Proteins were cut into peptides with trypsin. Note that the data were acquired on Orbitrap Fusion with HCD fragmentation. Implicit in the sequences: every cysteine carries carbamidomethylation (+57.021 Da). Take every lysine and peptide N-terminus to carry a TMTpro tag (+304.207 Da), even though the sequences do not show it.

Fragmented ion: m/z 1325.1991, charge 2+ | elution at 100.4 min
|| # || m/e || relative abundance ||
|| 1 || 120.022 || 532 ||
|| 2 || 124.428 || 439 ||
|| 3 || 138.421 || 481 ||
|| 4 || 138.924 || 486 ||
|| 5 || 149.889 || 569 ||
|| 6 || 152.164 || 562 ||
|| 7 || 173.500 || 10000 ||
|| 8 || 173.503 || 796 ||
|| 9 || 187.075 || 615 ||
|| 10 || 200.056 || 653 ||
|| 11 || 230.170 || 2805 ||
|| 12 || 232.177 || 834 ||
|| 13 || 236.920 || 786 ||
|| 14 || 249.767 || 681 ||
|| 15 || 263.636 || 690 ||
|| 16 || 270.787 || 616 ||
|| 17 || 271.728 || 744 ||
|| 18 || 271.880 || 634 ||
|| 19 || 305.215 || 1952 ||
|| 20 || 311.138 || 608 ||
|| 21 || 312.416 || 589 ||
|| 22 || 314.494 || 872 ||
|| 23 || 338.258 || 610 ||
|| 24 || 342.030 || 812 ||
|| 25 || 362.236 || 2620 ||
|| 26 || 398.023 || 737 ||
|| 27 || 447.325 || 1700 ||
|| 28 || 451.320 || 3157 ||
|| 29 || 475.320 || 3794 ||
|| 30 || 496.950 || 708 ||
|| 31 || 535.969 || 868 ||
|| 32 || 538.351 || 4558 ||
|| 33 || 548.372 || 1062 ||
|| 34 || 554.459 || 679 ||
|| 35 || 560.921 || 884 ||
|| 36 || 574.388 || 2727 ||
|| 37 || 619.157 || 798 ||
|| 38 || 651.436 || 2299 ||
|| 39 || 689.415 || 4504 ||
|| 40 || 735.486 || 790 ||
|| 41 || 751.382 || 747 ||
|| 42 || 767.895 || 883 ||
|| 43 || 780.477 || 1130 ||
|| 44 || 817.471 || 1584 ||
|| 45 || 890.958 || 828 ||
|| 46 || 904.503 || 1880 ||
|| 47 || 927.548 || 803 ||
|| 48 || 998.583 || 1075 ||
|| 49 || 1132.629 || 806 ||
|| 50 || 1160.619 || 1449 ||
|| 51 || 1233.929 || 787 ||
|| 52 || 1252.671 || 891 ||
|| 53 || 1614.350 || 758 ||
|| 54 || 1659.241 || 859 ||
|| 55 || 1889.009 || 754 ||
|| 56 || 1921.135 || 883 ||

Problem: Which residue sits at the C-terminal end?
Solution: The residue is lysine (K).

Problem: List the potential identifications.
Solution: GIVDQSQQAYQEAFEISK, probability 99%

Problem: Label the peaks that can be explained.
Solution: 305.215 intact tag, 362.236 b1, 447.325 a2, 451.320 y1, 475.320 b2, 538.351 y2, 574.388 b3, 651.436 y3, 689.415 b4, 780.477 y4, 817.471 b5, 904.503 b6, 927.548 y5, 998.583 y6, 1132.629 a8, 1160.619 b8

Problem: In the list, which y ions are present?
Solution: y1, y2, y3, y4, y5 and y6.

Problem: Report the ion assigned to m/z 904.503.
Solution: At m/z 904.503 the ion is b6, which denotes the first 6 residues (GIVDQS), charge 1+.